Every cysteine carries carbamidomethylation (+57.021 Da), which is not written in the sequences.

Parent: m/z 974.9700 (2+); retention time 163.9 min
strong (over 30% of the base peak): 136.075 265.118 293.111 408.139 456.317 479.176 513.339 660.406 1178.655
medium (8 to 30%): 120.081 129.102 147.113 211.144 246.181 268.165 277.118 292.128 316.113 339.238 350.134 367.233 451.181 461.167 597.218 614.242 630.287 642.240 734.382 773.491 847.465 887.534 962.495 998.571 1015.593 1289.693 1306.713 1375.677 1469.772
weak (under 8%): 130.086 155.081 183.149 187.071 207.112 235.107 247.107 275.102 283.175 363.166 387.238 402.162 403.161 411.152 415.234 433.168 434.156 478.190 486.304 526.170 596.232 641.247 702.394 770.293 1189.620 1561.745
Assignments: 147.113 y1, 246.181 y2, 456.317 y4, 513.339 y5, 660.406 y6, 773.491 y7, 887.534 y8, 1015.593 y9, 1178.655 y10, 1306.713 y11, 1469.772 y12, 293.111 b2, 408.139 b3, 479.176 b4, 642.240 b5, 770.293 b6, 129.102 y1-H2O, 130.086 y1-NH3, 998.571 y9-NH3, 1289.693 y11-NH3, 275.102 b2-H2O, 461.167 b4-H2O, 265.118 a2, 451.181 a4, 614.242 a5, 155.081 internal-GP, 183.149 internal-PL-CO, 187.071 internal-DA, 207.112 internal-AY-CO, 211.144 internal-PL, 235.107 internal-AY, 268.165 internal-GPL, 292.128 internal-YQ, 316.113 internal-EDA, 350.134 internal-DAY, 363.166 internal-AYQ, 367.233 internal-GPLV, 415.234 internal-IFGP, 478.190 internal-DAYQ, 120.081 F immonium, 136.075 Y immonium
Proposed peptides:
1) YEDAYQYQNIFGPLVK via the M+1 peak (90%)
Monoisotopic mass: 1946.9414 Da
Intensity explained: 82%
Backbone bonds with an ion: 13 of 15
From protein: Regulator of nonsense transcripts 1 (UPF1, Q92900)
Protein positions: 296-311
Organism: Homo sapiens
Neutral mass: 1947.925 Da (M+1 peak)

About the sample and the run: Species of origin: Homo sapiens. Sample conditions: run type: fraction series; strain: HEK293; material: cells; dose: 250 µg peptide; fraction: 02. Proteins were subjected to digestion with trypsin. Fragmentation mode: HCD.